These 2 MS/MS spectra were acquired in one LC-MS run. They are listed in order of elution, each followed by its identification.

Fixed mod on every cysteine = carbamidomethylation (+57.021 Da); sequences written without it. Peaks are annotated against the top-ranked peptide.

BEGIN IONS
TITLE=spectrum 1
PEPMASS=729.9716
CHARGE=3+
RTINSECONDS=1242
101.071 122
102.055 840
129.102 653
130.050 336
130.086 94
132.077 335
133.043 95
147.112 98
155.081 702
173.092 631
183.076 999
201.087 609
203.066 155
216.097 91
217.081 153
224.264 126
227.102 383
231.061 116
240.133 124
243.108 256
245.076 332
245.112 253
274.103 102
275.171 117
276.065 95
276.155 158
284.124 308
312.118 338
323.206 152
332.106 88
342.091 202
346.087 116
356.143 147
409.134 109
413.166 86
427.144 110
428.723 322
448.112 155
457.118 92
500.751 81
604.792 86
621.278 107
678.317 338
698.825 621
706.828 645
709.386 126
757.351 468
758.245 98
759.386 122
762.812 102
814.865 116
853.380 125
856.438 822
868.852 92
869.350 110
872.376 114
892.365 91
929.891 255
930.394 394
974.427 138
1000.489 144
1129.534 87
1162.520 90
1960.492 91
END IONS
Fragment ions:
y2: 276.155
y6: 759.386
y7: 856.438
y7 2+: 428.723
y9: 1000.489
y9 2+: 500.751
y10: 1129.534
y12 2+: 678.317
y13 2+: 706.828
y14 2+: 757.351
y15 2+: 814.865
y16 2+: 872.376
y17 2+: 929.891
b2: 201.087
b17 2+: 892.365
y1-H2O: 130.050
y11-NH3 2+: 621.278
b2-H2O: 183.076
b3-H2O: 312.118
b4-H2O: 427.144
b7-H2O: 758.245
a1: 102.055
a2: 173.092
internal GP: 155.081
internal DD-CO: 203.066
internal DT: 217.081
internal PE: 227.102
internal DD: 231.061
internal ED: 245.076
internal DTG: 274.103
internal GPE: 284.124
internal PPK: 323.206
internal DDT: 332.106
internal DDD: 346.087
internal PEE: 356.143
internal GPEE: 413.166
internal PPKEEK: 709.386
y17 2+ isotope: 930.394
Sequences that fit: {"EAEDDDTGPEEGSPPKEEKE": 0.99}
Intensity explained: 71%
Backbone bonds with an ion: 13 of 19
Observed mass: 2186.893 Da

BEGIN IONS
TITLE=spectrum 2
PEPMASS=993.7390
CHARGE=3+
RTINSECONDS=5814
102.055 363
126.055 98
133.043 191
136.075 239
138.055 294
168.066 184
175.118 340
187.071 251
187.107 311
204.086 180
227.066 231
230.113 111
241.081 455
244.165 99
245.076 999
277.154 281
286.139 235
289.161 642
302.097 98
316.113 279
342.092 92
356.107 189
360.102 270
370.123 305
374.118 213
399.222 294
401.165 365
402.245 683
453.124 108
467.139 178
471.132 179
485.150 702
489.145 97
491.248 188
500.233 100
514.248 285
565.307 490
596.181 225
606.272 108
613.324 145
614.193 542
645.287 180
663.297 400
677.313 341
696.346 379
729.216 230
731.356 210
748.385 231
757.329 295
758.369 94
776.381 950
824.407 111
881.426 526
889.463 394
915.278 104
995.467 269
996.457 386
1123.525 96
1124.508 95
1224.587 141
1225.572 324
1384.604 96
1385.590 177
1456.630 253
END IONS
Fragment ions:
y1: 175.118
y2: 289.161
y3: 402.245
y4: 565.307
y5: 696.346
y6: 824.407
y7: 881.426
y8: 996.457
y9: 1124.508
y10: 1225.572
y11: 1385.590
y12: 1456.630
b2-NH3: 241.081
b3-NH3: 370.123
b4-NH3: 485.150
b5-NH3: 614.193
b6-NH3: 729.216
b8-NH3: 915.278
a2: 230.113
internal DEG: 302.097
internal GEE: 316.113
internal DED-H2O: 342.092
internal EED-H2O: 356.107
internal DED: 360.102
internal EED: 374.118
internal EDED: 489.145
Imm-E: 102.055
Imm-C(cam): 133.043
Imm-Y: 136.075
Sequences that fit: {"QEEDEDEGYGEEIACTQN[+0.9840]GQMYLNR": 0.90}
Intensity explained: 50%
Backbone bonds with an ion: 12 of 24
Observed mass: 2978.195 Da

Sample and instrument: Species sampled: Homo sapiens. The study tests whether neural progenitor cells derived from patient induced pluripotent stem cells model a homoplasmic MT-ATP6 mitochondrial DNA mutation, and uses them for phenotype-based drug screening. The proteomics runs profile seven cell samples, each measured as a single unfractionated run and as strong cation exchange fractions. Sample details: method: strong cation exchange fractionation; extract: strong cation exchange peptide fraction; fraction: SCX fraction 2. Precursors were fragmented using HCD.